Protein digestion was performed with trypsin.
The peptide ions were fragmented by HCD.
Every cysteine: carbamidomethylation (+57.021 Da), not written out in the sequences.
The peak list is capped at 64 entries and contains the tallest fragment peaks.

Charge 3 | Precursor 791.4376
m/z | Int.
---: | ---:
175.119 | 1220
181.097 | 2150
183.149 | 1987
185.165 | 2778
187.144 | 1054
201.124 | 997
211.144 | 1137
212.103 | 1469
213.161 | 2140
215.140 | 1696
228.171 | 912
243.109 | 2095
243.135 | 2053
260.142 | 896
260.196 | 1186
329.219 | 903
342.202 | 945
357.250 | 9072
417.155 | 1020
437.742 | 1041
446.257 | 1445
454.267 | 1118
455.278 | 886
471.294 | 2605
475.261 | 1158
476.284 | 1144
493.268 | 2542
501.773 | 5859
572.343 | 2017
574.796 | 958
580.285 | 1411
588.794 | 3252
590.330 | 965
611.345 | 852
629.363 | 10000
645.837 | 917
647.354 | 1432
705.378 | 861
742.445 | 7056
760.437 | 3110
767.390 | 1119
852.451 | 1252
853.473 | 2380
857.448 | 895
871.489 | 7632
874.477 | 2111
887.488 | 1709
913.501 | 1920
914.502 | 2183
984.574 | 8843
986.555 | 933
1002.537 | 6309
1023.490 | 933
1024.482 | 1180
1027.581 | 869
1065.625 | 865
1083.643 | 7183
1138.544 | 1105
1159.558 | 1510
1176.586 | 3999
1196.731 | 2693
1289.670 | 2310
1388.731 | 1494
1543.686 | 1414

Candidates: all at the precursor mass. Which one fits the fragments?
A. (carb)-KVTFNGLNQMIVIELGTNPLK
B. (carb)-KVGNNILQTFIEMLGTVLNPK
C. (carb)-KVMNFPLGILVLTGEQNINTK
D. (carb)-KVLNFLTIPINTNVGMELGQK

(carb)-KVTFNGLNQMIVIELGTNPLK, listed as A.

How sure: 0.99
Fragment ions: [(183.149, "internal PL-CO"), (185.165, "internal IV-CO"), (201.124, "internal VT"), (211.144, "internal PL"), (212.103, "internal NP"), (213.161, "internal IV"), (215.140, "internal IE-CO"), (243.109, "internal NQ"), (243.135, "internal IE"), (260.196, "y2+"), (342.202, "internal VIE"), (357.250, "y3+"), (454.267, "y4-NH3+"), (471.294, "y4+"), (572.343, "y5+"), (580.285, "b10-NH3++"), (588.794, "b10++"), (629.363, "y6+"), (742.445, "y7+"), (853.473, "y8-H2O+"), (871.489, "y8+"), (984.574, "y9+"), (1065.625, "y10-H2O+"), (1083.643, "y10+"), (1159.558, "b10-NH3+"), (1176.586, "b10+"), (1196.731, "y11+"), (1289.670, "b11+"), (1388.731, "b12+")]